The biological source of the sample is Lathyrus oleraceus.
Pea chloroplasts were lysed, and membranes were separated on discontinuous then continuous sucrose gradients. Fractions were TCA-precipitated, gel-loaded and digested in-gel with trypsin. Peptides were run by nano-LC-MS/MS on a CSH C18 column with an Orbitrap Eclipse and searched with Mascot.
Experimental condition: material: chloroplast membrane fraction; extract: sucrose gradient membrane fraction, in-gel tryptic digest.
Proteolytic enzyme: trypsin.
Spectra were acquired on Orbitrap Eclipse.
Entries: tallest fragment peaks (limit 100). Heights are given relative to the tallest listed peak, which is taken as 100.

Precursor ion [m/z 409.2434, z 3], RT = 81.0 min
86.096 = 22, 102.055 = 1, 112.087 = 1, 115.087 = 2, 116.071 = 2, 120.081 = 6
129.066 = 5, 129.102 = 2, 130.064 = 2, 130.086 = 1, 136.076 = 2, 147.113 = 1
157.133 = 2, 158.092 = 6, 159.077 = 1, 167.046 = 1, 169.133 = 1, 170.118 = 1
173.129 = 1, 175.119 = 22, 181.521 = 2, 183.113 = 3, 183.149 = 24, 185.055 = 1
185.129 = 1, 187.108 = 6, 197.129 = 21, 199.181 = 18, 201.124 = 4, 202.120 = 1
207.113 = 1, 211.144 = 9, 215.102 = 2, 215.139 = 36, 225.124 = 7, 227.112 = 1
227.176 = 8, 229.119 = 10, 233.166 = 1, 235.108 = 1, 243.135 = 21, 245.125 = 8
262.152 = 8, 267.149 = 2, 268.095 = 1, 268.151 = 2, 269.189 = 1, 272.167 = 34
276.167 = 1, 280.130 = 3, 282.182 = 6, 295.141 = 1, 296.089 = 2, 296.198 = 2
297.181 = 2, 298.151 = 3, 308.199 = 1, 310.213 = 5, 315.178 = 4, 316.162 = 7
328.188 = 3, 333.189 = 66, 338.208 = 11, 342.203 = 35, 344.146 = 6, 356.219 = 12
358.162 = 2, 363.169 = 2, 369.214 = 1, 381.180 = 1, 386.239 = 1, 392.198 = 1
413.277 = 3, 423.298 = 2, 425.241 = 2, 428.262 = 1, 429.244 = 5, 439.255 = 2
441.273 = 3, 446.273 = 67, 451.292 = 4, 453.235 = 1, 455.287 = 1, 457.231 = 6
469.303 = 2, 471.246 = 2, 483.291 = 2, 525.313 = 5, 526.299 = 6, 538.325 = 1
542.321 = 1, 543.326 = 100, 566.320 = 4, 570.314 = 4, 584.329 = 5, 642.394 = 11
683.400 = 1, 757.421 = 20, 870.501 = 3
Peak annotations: y1+ = 175.119, y2+ = 262.152, y3+ = 333.189, y4+ = 446.273, y5+ = 543.326, y5++ = 272.167, y6+ = 642.394, y7+ = 757.421, y8+ = 870.501, b2+ = 243.135, b3+ = 356.219, b4+ = 469.303, b5+ = 584.329, b6+ = 683.400, y1-NH3+ = 158.092, y2-NH3+ = 245.125, y3-H2O+ = 315.178, y3-NH3+ = 316.162, y4-H2O+ = 428.262, y4-NH3+ = 429.244, y5-H2O+ = 525.313, y5-NH3+ = 526.299, y9-H2O++ = 483.291, b2-H2O+ = 225.124, b3-H2O+ = 338.208, b4-H2O+ = 451.292, b5-H2O+ = 566.320, a1+ = 102.055, a2+ = 215.139, int LA-CO = 157.133, int AS = 159.077, int VP-CO = 169.133, int PL-CO = 183.149, int LA = 185.129, int DV-CO = 187.108, int VP = 197.129, int II-CO = 199.181, int ID-CO = 201.124, int PL = 211.144, int DV = 215.102, int II = 227.176, int ID = 229.119, int PLA = 282.182, int VPL = 310.213, int IDV = 328.188, int IID = 342.203, int PLAS = 369.214, int IDVP = 425.241, int IIDV = 441.273, int IIID = 455.287, imm L/I = 86.096, imm R-NH3 = 112.087
Proposed peptide: EIIIDVPLASR (firm)
Formula: C55H96N14O17
Share of listed intensity explained: 87%
Bonds covered: 9 of 10
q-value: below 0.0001
Order not fixed by the main ion series: E1-I2